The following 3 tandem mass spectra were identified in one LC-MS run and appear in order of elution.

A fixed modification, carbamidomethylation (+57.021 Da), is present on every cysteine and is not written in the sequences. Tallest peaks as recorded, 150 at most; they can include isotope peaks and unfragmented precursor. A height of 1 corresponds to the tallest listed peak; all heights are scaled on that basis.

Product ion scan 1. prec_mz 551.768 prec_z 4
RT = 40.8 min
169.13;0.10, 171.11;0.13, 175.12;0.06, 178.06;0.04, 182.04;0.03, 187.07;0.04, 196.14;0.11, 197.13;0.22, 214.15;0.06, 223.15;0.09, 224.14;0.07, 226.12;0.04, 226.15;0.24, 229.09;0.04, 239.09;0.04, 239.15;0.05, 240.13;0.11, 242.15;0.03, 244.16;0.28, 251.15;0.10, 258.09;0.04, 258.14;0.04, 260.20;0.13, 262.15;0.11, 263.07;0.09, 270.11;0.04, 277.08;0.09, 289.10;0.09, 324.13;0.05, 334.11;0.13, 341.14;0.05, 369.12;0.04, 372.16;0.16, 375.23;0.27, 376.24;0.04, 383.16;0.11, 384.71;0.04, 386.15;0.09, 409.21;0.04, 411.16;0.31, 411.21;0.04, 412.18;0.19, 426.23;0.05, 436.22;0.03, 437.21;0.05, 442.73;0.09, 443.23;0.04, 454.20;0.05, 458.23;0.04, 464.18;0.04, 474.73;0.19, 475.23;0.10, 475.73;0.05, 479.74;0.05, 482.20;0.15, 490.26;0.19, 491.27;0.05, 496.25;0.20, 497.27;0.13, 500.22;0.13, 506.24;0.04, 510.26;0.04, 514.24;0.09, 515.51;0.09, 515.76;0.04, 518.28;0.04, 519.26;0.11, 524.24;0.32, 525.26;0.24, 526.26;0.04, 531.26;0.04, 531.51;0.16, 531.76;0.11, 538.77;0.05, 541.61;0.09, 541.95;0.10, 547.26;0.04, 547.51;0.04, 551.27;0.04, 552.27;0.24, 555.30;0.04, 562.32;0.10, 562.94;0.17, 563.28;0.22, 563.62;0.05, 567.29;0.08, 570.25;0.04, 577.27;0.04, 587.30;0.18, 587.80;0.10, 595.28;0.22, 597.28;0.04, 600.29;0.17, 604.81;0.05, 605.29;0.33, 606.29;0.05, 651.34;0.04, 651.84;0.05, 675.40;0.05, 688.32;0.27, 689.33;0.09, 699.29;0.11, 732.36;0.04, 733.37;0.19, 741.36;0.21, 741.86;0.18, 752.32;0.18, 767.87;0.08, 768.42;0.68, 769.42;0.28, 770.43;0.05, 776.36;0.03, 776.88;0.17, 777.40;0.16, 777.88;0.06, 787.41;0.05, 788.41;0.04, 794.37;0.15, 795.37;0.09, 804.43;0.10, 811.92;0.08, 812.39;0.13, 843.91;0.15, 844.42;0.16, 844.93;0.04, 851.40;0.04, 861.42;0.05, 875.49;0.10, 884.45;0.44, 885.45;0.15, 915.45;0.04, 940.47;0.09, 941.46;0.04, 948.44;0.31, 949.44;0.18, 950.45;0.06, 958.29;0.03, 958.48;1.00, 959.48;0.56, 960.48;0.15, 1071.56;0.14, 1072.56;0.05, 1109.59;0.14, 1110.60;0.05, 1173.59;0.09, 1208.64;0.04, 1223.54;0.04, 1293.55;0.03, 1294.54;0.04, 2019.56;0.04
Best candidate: QLM(+15.99)EPCQKPKPVM(+15.99)DDLSR (prob. 99%)
Elemental formula: C91H154N26O31S3
Interpreted peaks:
mz,ion
175.12,y1
262.15,y2
375.23,y3
490.26,y4
605.29,y5
752.32,y6
948.44,y8
474.73,y8^2+
538.77,y9^2+
1173.59,y10
587.30,y10^2+
651.34,y11^2+
843.91,y14^2+
562.94,y14^3+
242.15,b2
688.32,y6-CH4SO
884.45,y8-CH4SO
442.73,y8-CH4SO^2+
1109.59,y10-CH4SO
555.30,y10-CH4SO^2+
811.92,y14-CH4SO^2+
224.14,b2-H2O
372.16,b3-NH3
500.22,b4-H2O
214.15,a2
547.26,parent-H2O^4+
547.51,parent-NH3^4+
386.15,PCQ internal
514.24,PCQK internal
376.24,y3 isotope
443.23,y8-CH4SO^2+ isotope
475.23,y8^2+ isotope
475.73,y8^2+ 2nd isotope
563.28,y14^3+ isotope
563.62,y14^3+ 2nd isotope
587.80,y10^2+ isotope
606.29,y5 isotope
651.84,y11^2+ isotope
689.33,y6-CH4SO isotope
844.42,y14^2+ isotope
885.45,y8-CH4SO isotope
949.44,y8 isotope
950.45,y8 2nd isotope

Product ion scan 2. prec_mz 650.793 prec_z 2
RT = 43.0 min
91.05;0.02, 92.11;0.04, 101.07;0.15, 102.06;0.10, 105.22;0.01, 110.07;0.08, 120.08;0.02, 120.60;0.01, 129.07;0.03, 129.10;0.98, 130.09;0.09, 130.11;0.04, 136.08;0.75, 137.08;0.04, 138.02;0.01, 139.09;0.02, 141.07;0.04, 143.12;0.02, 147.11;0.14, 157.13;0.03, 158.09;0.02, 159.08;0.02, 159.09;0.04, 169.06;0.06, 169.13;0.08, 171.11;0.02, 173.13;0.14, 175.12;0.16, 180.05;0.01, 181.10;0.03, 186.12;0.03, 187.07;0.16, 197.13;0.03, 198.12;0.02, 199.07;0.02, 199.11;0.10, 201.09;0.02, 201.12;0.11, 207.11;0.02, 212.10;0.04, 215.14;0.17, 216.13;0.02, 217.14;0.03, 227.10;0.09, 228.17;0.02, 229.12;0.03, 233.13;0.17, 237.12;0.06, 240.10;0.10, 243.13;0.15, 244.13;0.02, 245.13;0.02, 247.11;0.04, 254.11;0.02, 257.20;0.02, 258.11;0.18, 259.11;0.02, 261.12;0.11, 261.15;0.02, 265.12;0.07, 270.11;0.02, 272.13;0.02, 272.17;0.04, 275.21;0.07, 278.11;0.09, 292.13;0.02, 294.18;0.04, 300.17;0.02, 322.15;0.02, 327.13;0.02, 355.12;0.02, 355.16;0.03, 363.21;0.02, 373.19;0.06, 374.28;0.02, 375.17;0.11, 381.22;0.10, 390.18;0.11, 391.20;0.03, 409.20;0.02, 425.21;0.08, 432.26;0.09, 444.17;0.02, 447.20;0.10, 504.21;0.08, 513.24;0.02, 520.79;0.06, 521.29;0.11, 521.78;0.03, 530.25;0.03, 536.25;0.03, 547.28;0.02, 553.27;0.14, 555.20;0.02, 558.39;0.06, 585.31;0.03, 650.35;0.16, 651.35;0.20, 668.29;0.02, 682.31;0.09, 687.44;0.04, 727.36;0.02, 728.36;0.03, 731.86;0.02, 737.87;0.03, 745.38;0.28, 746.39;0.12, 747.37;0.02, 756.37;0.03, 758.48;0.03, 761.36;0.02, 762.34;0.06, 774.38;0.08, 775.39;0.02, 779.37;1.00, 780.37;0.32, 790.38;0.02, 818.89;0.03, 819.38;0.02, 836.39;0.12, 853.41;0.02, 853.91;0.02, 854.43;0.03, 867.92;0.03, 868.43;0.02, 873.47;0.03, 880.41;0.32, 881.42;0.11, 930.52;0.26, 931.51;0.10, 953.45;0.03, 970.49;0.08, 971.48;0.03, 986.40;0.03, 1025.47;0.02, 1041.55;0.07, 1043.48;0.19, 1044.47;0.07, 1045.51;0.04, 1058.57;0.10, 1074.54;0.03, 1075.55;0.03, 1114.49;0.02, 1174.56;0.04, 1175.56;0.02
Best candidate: EGAYTPEQSYR (prob. 99%)
Elemental formula: C56H81N15O21
Interpreted peaks:
mz,ion
175.12,y1
425.21,y3
553.27,y4
682.31,y5
779.37,y6
390.18,y6^2+
880.41,y7
1043.48,y8
187.07,b2
258.11,b3
158.09,y1-NH3
536.25,y4-NH3
761.36,y6-H2O
762.34,y6-NH3
1025.47,y8-H2O
513.24,y8-H2O^2+
169.06,b2-H2O
240.10,b3-H2O
504.21,b5-H2O
102.06,a1
159.08,a2
292.13,GAY internal
355.16,PEQ internal
101.07,immonium Q
136.08,immonium Y
137.08,immonium Y isotope
259.11,b3 isotope
780.37,y6 isotope
881.42,y7 isotope
Probable co-eluting peptide: IEQGDAEAIVKK/2 at m/z 650.86, with y1 147.11, b2 243.13, y2 275.21, y3 374.28, y5 558.39, y6 687.44, y7 758.48

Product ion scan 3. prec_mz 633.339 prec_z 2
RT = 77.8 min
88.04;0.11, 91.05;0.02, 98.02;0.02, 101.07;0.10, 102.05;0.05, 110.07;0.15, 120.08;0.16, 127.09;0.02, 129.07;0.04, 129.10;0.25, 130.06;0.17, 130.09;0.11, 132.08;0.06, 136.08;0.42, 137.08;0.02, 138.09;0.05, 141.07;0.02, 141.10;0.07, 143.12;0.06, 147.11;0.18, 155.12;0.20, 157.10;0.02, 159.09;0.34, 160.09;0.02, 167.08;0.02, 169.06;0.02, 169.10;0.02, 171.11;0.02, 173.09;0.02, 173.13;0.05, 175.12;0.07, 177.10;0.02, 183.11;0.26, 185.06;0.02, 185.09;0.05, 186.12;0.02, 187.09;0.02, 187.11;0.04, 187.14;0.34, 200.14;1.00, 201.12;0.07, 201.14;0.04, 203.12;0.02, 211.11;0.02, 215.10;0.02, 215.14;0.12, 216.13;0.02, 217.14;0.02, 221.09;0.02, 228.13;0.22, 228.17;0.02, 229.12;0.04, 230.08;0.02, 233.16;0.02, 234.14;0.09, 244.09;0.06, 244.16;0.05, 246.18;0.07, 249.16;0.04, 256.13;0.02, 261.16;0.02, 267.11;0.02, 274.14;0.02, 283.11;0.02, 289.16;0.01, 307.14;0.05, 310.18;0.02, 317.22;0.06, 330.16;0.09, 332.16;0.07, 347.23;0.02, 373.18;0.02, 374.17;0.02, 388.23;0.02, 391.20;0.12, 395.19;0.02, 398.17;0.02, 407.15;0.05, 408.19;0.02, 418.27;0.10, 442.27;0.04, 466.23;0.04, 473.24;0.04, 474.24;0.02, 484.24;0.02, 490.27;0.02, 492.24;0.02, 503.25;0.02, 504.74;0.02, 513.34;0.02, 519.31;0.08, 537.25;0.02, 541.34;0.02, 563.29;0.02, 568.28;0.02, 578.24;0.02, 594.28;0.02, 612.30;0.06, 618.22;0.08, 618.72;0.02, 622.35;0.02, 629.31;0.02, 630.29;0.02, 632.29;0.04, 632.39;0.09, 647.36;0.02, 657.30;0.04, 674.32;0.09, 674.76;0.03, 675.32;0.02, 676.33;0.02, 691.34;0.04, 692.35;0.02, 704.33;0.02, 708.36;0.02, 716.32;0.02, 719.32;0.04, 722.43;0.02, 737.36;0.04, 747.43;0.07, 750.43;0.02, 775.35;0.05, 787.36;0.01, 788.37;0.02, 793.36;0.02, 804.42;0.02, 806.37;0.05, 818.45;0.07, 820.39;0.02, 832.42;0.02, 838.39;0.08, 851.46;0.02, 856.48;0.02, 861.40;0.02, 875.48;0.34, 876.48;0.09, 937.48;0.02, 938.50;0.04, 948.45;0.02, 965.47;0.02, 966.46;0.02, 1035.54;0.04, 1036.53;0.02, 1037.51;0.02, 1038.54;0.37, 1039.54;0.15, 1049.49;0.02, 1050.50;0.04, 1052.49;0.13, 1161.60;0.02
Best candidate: NLYGADLTTAVK (prob. 99%)
Elemental formula: C56H92N14O19
Interpreted peaks:
mz,ion
147.11,y1
246.18,y2
317.22,y3
418.27,y4
519.31,y5
747.43,y7
818.45,y8
875.48,y9
1038.54,y10
228.13,b2
391.20,b3
129.10,y1-H2O
130.09,y1-NH3
228.17,y2-H2O
211.11,b2-NH3
373.18,b3-H2O
374.17,b3-NH3
200.14,a2
244.09,GAD internal
256.13,TTA-H2O internal
274.14,TTA internal
330.16,DLT internal
407.15,YGAD internal
88.04,immonium D
136.08,immonium Y
137.08,immonium Y isotope
201.14,a2 isotope
876.48,y9 isotope
1039.54,y10 isotope

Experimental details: This sample is of Mytilus edulis origin. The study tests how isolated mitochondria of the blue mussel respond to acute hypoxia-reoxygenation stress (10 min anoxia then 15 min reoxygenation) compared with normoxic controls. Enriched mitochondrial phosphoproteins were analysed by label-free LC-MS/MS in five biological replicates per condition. Recorded for this sample: material: digestive gland mitochondria; extract: phosphoprotein enrichment; treatment: hypoxia-reoxygenation (10 min anoxia, 15 min reoxygenation). Peptides were produced with trypsin as the protease. These spectra were measured on Q Exactive.